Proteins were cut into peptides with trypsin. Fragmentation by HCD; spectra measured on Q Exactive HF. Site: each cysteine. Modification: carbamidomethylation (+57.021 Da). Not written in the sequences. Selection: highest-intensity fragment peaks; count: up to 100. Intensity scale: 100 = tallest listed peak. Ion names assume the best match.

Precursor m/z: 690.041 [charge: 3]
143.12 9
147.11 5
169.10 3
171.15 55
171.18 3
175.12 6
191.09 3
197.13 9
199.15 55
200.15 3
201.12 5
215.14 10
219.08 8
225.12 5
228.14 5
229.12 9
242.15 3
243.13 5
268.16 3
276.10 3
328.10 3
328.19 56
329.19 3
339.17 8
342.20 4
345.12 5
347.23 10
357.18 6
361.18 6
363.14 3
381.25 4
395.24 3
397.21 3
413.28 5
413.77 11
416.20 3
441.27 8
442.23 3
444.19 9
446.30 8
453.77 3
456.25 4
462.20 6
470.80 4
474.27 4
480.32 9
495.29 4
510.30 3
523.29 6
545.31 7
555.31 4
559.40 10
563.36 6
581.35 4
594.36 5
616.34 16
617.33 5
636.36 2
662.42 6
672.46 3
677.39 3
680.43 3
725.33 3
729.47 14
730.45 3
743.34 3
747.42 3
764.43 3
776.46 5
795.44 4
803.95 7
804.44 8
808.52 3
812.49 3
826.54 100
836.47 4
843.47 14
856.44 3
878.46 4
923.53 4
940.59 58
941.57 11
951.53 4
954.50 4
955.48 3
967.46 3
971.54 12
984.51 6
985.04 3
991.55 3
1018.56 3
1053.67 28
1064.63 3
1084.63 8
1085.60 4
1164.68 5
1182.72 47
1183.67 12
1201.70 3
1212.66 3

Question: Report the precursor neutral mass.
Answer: The m/z less the proton mass (1.00728), all multiplied by 3, is 2067.101 Da.

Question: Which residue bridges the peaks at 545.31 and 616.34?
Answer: The peaks are 71.03 apart, matching alanine (A) with residue mass 71.04.

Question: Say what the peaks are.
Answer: 175.12 y1; 361.18 y3; 474.27 y4; 545.31 y5; 616.34 y6; 843.47 y8; 971.54 y9; 1084.63 y10; 1212.66 y11; 803.95 y15++; 219.08 b2; 276.10 b3; 462.20 b5; 743.34 b8; 856.44 b9; 954.50 y9-NH3; 795.44 y15-NH3++; 345.12 b4-H2O; 444.19 b5-H2O; 725.33 b8-H2O; 967.46 b10-NH3; 191.09 a2

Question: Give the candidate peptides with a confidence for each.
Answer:
1. M(ox)AGSVPPSLQLQNLAALGER | 99%
Likely also present: VVEINPGLLVTVK, 2+, precursor 690.93. Ions: 147.11 y1; 199.15 b2; 328.19 b3; 347.23 y3; 441.27 b4; 555.31 b5; 672.46 y6; 826.54 y8; 940.59 y9; 1053.67 y10